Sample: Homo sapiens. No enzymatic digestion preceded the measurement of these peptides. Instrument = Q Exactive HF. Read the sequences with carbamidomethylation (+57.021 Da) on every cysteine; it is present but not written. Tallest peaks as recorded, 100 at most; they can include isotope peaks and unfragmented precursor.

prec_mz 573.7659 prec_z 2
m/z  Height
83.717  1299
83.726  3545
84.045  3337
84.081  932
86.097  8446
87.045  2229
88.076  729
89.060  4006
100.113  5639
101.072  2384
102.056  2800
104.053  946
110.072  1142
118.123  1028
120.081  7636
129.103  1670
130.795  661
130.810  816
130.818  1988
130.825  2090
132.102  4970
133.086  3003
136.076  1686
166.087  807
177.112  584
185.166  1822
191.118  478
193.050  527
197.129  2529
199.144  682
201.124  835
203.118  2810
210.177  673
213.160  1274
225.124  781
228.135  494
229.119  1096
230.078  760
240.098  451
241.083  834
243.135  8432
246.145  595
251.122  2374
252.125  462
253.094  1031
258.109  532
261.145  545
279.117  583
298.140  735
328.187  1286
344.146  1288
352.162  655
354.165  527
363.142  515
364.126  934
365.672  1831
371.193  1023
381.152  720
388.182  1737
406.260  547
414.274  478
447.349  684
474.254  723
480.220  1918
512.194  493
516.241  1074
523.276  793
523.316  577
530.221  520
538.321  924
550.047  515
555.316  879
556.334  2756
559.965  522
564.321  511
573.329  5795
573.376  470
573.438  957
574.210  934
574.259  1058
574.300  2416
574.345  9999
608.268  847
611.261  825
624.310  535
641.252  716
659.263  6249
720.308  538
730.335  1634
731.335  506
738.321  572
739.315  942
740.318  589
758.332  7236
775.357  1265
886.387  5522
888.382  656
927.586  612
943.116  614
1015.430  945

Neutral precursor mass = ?
1145.517 Da, where the mass equals 2 times (m/z − 1.00728).

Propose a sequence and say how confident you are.
  FMQHDVQEL 0.98

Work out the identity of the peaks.
m/z 84.045: immonium E-H2O
m/z 86.097: immonium L/I
m/z 101.072: immonium Q
m/z 102.056: immonium E
m/z 104.053: immonium M
m/z 110.072: immonium H
m/z 120.081: immonium F
m/z 132.102: y1
m/z 243.135: y2-H2O
m/z 251.122: a2
m/z 252.125: a2 isotope
m/z 261.145: y2
m/z 279.117: b2
m/z 352.162: internal-HDV
m/z 371.193: y3-H2O
m/z 381.152: internal-QHD
m/z 480.220: internal-QHDV
m/z 512.194: internal-MQHD
m/z 641.252: b5-H2O
m/z 659.263: b5
m/z 730.335: a6
m/z 731.335: a6 isotope
m/z 758.332: b6
m/z 886.387: b7
m/z 1015.430: b8

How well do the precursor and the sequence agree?
The calculated value is m/z 573.7660, and the resulting error is -0.3 ppm.

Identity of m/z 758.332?
What appears at m/z 758.332 is b6, namely the first 6 residues (FMQHDV), charge 1+.

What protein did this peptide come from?
Ubiquitin carboxyl-terminal hydrolase 7 (USP7, Q93009), residues 291 to 299.